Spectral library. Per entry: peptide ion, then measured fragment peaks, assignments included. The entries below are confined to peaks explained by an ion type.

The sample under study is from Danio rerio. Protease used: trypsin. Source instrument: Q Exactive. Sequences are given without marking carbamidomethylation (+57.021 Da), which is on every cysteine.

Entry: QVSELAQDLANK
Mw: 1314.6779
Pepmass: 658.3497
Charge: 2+
moz: [129.10,200.14,147.11,649.35,759.40,1088.56,130.09,872.49,101.07,261.16,228.13,427.18,560.31,298.14,102.06,297.16,332.19,688.36,210.12,445.28,671.34,853.41]
i: [100,84,64,50,43,43,29,27,25,25,23,20,19,19,19,17,17,15,14,13,13,12]
label: ["y1-H2O","a2","y1","p-H2O^2","y7","y10","y1-NH3","y8","a1","y2","b2","b4-NH3","y5","b3-NH3","E immonium","b3-H2O","y3","y6","b2-H2O","y4","y6-NH3","b8-H2O"]
Conf.: secure, 99%

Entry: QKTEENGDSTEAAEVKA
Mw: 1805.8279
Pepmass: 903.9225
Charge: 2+
moz: [218.15,895.40,894.92,239.15,240.13,1550.67,317.22,201.12,1191.56,588.33,358.21,446.26,736.81,599.28,859.41]
i: [100,98,84,69,63,54,53,36,31,29,26,23,23,23,22]
label: ["y2","p-NH3^2","p-H2O^2","b2-H2O","b2-NH3","y15","y3","y2-NH3","y12","y6","b3","y4","b14-H2O^2","b5-NH3","b16^2"]
Conf.: secure, 99%

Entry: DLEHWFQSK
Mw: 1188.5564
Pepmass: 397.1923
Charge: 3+
moz: [201.12,86.10,249.10,110.07,120.08,84.08,129.10,695.35,509.27,234.14,267.11,345.18,416.71,147.11,130.09,159.09,472.22,88.04,84.04,344.19,435.18,453.19,101.07,229.12,306.16,334.15,324.14,481.23,216.13,276.13,102.06,239.11,217.12]
i: [100,55,35,25,24,24,22,22,17,16,16,15,15,14,13,13,12,12,10,9,8,7,6,5,4,4,4,4,4,4,4,3,3]
label: ["a2","L/I immonium","int(EH-H2O)","H immonium","F immonium","K-NH3 immonium","y1-H2O","y5","y4","y2","int(EH)","y3-NH3","y6^2","y1","y1-NH3","W immonium","y7-H2O^2","a1","E-H2O immonium","y3-H2O","int(EHW-H2O)","int(EHW)","Q immonium","b2","int(WF-CO)","int(WF)","int(HW)","y7^2","y2-H2O","int(FQ)","E immonium","int(EH-CO)","y2-NH3"]
Conf.: secure, 99%